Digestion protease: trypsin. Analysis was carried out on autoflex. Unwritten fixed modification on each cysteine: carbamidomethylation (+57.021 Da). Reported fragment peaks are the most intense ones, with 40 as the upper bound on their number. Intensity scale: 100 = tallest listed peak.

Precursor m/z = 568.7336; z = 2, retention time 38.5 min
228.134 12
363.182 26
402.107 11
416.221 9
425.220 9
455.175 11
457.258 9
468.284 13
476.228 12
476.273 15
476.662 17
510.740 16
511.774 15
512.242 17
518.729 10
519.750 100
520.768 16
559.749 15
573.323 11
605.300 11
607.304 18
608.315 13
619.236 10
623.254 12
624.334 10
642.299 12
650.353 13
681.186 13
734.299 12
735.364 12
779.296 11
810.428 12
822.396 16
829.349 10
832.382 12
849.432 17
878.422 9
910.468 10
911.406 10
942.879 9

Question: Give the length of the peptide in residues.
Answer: 9 amino acid residues.

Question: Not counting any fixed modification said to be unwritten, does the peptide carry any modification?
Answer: Yes. Reportable: phosphorylation on S1.

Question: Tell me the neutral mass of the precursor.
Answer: (m/z − 1.00728) × 2 = 1135.453 Da.

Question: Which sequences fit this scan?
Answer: S(ph)FSQMISEK
Estimated confidence: 95%

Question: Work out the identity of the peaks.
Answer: 363.182 -> y3, 402.107 -> b3, 476.228 -> y8-18^2, 476.273 -> y4, 519.750 -> p-98^2, 607.304 -> y5, 735.364 -> y6, 822.396 -> y7

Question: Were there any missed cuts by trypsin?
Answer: It has none.

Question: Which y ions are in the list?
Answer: y3, y4, y5, y6 and y7.